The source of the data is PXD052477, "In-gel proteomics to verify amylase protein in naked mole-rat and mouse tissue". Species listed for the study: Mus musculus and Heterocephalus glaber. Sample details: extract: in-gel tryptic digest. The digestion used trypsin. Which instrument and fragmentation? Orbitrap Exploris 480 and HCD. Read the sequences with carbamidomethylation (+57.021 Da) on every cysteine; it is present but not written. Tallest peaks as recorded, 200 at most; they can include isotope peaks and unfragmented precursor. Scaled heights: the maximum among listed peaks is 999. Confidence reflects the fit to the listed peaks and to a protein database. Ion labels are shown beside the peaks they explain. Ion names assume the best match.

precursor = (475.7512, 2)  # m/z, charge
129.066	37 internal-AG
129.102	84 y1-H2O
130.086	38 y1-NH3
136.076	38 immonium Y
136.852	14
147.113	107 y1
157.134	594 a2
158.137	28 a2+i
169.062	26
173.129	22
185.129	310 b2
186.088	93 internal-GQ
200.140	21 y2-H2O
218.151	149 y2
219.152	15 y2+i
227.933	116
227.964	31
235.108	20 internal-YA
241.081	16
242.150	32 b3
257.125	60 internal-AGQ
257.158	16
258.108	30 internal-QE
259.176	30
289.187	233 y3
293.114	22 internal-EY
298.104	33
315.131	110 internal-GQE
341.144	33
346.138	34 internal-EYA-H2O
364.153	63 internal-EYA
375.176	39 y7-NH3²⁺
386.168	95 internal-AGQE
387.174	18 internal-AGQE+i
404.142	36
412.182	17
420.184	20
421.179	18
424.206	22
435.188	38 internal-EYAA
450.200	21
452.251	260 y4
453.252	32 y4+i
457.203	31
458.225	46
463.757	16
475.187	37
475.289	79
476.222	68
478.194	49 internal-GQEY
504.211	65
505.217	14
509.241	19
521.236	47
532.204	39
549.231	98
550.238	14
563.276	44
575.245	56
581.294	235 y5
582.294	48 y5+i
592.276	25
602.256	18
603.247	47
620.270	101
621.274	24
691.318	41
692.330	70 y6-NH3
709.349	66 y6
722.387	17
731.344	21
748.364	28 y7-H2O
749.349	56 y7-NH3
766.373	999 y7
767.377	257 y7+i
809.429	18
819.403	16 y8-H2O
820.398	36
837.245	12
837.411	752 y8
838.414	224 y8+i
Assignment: LAGQEYAAK [very strong]
Calculated monoisotopic mass: 949.4869 Da
Observed mass: 949.488 Da
Residues whose order the peaks leave open: none